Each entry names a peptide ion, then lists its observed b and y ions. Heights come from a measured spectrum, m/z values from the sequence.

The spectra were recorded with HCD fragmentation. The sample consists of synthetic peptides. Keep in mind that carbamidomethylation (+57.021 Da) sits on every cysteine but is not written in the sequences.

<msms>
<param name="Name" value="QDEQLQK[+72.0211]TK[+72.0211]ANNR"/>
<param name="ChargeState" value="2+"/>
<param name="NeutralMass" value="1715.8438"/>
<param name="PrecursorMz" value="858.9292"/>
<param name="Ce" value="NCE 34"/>
<masses>175.119 244.093 289.162 373.135 403.205 474.242 501.194 552.294 614.278 674.358 742.337 775.406 942.453 975.522 1043.500 1103.580 1216.664 1344.723 1473.766 1588.792</masses>
<heights>17 17 10 35 25 46 14 1 8 43 3 91 1 91 2 100 58 20 13 4</heights>
<ann>"y1" "b2" "y2" "b3" "y3" "y4" "b4" "y8 2+" "b5" "y5" "b6" "y6" "b7" "y7" "b8" "y8" "y9" "y10" "y11" "y12"</ann>
</msms>

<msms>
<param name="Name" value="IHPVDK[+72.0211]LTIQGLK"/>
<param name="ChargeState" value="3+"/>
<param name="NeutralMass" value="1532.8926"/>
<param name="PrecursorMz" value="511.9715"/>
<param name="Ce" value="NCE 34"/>
<masses>147.113 251.150 260.197 317.218 381.711 445.277 558.361 562.298 642.382 659.409 762.414 772.493 875.499</masses>
<heights>25 83 11 33 6 42 40 12 5 100 53 24 7</heights>
<ann>"y1" "b2" "y2" "y3" "b6 2+" "y4" "y5" "b5" "y11 2+" "y6" "b6" "y7" "b7"</ann>
</msms>

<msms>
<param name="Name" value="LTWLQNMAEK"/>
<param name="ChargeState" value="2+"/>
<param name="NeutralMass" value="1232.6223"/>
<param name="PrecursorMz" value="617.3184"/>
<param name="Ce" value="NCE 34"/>
<masses>147.113 215.139 276.155 347.193 401.218 417.213 478.233 510.253 514.302 592.276 642.361 720.334 833.419 1019.498 1120.546</masses>
<heights>13 26 8 18 10 1 15 3 1 38 2 70 100 60 18</heights>
<ann>"y1" "b2" "y2" "y3" "b3" "y7 2+" "y4" "y8 2+" "b4" "y5" "b5" "y6" "y7" "y8" "y9"</ann>
</msms>

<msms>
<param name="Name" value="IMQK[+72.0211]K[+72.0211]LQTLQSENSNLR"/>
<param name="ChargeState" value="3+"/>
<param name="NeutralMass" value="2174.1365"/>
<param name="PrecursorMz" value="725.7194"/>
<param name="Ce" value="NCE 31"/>
<masses>175.119 245.132 288.203 366.685 373.190 387.215 402.246 443.757 474.231 489.278 507.786 558.310 573.307 603.321 614.852 645.326 732.363 773.423 819.396 886.507 887.456 947.454 1014.565 1060.538 1115.613 1161.586 1289.644</masses>
<heights>26 21 7 1 16 15 5 6 5 12 2 23 21 30 1 3 30 37 92 23 2 100 13 28 7 27 3</heights>
<ann>"y1" "b2" "y2" "y6 2+" "b3" "b5 2+" "y3" "b6 2+" "y8 2+" "y4" "b7 2+" "b8 2+" "b4" "y5" "b9 2+" "y11 2+" "y6" "b5" "y7" "b6" "b14 2+" "y8" "b7" "y9" "b8" "y10" "y11"</ann>
</msms>

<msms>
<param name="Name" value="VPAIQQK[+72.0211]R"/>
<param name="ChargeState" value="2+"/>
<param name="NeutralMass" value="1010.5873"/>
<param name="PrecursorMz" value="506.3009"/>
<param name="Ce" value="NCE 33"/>
<masses>175.119 197.128 268.166 316.180 372.722 375.235 381.250 408.240 456.767 503.294 509.308 631.352 744.436 815.473 912.526</masses>
<heights>8 13 10 1 3 5 2 1 100 14 1 43 43 61 25</heights>
<ann>"y1" "b2" "b3" "y4 2+" "y5 2+" "y2" "b4" "y6 2+" "y7 2+" "y3" "b5" "y4" "y5" "y6" "y7"</ann>
</msms>

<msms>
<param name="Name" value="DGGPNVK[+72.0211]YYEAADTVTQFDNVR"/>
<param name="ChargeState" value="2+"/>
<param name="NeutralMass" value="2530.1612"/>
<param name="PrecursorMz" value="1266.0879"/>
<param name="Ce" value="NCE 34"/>
<masses>175.119 274.187 327.130 388.230 441.173 503.257 540.241 650.326 740.357 778.384 879.432 903.421 978.500 1079.548 1194.575 1265.612 1336.649 1465.692 1628.755 1791.818 1991.935</masses>
<heights>46 6 15 100 27 28 62 35 19 22 60 12 22 78 40 47 67 39 75 58 31</heights>
<ann>"y1" "y2" "b4" "y3" "b5" "y4" "b6" "y5" "b7" "y6" "y7" "b8" "y8" "y9" "y10" "y11" "y12" "y13" "y14" "y15" "y16"</ann>
</msms>